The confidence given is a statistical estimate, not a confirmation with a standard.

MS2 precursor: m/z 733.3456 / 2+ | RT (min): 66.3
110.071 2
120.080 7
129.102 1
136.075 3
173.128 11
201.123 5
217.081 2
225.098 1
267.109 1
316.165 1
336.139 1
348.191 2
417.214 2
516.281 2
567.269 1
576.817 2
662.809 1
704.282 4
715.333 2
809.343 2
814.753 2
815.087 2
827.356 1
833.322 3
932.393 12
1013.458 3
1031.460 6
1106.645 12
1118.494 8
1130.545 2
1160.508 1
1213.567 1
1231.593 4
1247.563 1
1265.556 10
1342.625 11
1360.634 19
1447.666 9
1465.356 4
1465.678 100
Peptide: SLFSVVEHSGSTES, probability 99%
Calculated mass: 1464.6733 Da | Share of listed intensity explained: 82% | Backbone bonds with an ion: 9 of 13 | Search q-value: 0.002 | Precursor neutral mass: 1464.677 Da | Residues whose order the peaks leave open: S1-L2, H8-S11
Peak annotations: 336.139 = y3 +TES, 704.282 = y7, 833.322 = y8 +E, 932.393 = y9 +V, 1031.460 = y10 +V, 1118.494 = y11 +S, 1265.556 = y12 +F, 201.123 = b2 +SL, 348.191 = b3 +F, 1130.545 = b11, 1231.593 = b12 +T, 1360.634 = b13 +E, 217.081 = y2-H2O, 1013.458 = y10-H2O, 417.214 = b4-H2O, 516.281 = b5-H2O, 1342.625 = b13-H2O, 173.128 = a2, 1465.678 = precursor, 225.098 = HS internal, 267.109 = EH internal, 110.071 = H immonium, 120.080 = F immonium

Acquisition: The sample derives from Homo sapiens. Conditions of this sample: run type: fraction series; strain: SK-N-MC expressing HLA-A*02:01; material: cells; health: Ewing sarcoma; treatment: untreated; extract: HLA class I peptides (bb7.2 immunoprecipitation); fraction: 3. The peptides under study were measured in the absence of a protease digestion step. What were the spectra measured on? Orbitrap Fusion.